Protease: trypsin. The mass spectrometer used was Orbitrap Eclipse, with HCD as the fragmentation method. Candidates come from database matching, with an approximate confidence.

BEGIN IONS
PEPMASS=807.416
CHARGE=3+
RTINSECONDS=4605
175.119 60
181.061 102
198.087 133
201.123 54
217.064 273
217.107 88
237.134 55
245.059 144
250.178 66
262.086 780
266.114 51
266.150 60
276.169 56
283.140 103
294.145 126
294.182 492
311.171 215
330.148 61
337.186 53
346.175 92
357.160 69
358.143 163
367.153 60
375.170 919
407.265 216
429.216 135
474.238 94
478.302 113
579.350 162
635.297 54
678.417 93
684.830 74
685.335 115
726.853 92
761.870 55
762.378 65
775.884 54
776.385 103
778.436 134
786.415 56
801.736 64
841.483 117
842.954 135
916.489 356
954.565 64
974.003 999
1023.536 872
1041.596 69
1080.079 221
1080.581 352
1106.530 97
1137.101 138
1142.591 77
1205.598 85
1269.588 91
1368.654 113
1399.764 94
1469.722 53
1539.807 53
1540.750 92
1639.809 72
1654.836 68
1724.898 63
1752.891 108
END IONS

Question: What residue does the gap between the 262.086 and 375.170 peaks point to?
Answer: That is a gap of 113.084, so it matches leucine or isoleucine (L/I) (residue mass 113.084).

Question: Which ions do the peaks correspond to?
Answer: [(294.182, "y2"), (407.265, "y3"), (478.302, "y4"), (579.350, "y5"), (678.417, "y6"), (841.483, "y7"), (954.565, "y8"), (1041.596, "y9"), (1399.764, "y12"), (778.436, "y13(2+)"), (842.954, "y14(2+)"), (916.489, "y15(2+)"), (974.003, "y16(2+)"), (1023.536, "y17(2+)"), (1080.079, "y18(2+)"), (1137.101, "y19(2+)"), (262.086, "b2"), (375.170, "b3"), (474.238, "b4"), (276.169, "y2-H2O"), (198.087, "b2-CH4SO"), (245.059, "b2-NH3"), (311.171, "b3-CH4SO"), (357.160, "b3-H2O"), (358.143, "b3-NH3"), (801.736, "precursor-NH3(3+)"), (201.123, "int(SL)"), (1080.581, "y18(2+) iso1")]

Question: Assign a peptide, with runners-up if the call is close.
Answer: M[Oxidation]NLVDFERPNFSLYVTALFK 0.99

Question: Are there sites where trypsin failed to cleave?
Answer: No missed cleavages.